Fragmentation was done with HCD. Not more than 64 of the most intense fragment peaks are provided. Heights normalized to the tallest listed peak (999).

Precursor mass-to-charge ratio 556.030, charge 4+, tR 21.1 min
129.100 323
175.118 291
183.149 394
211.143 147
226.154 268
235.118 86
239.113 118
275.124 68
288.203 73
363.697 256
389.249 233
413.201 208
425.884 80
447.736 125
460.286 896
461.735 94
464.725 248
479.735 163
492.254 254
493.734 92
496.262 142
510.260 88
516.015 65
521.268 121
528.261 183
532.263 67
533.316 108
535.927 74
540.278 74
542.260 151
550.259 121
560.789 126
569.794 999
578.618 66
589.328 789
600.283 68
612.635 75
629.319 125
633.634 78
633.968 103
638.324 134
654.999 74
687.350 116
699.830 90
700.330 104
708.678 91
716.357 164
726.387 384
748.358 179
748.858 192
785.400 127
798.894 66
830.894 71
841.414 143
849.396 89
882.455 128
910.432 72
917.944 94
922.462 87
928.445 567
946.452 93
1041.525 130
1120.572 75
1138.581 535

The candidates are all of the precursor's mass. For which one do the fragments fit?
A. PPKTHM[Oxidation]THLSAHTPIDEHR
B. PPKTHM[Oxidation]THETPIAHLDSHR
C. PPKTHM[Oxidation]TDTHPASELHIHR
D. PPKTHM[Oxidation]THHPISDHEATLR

Option: D; peptide: PPKTHM[Oxidation]THHPISDHEATLR.

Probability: 0.99
Annotated peaks: 569.794 = y10(2+) | 460.286 = y4 | 589.328 = y5 | 928.445 = y8 | 1138.581 = y10 | 183.149 = internal PI-CO | 726.387 = y6 | 175.118 = y1 | 226.154 = internal PK | 363.697 = y6(2+) | 464.725 = y8(2+) | 389.249 = y3 | 413.201 = internal PISD | 748.858 = y13-NH3(2+) | 748.358 = b13(2+) | 542.260 = b9(2+) | 211.143 = internal PI | 841.414 = y7 | 638.324 = y11(2+) | 1041.525 = y9 | 882.455 = b8-CH4SO | 560.789 = y10-H2O(2+) | 629.319 = y11-H2O(2+) | 550.259 = internal PISDH | 521.268 = y9(2+) | 239.113 = internal TH | 633.968 = y16(3+) M+1 | 946.452 = b8 | 708.678 = y18(3+) | 235.118 = internal HP | 425.884 = y11(3+) | 633.634 = y16(3+) | 1120.572 = y10-H2O | 288.203 = y2 | 910.432 = y8-H2O | 830.894 = y14(2+) | 275.124 = internal HH | 798.894 = y14-CH4SO(2+)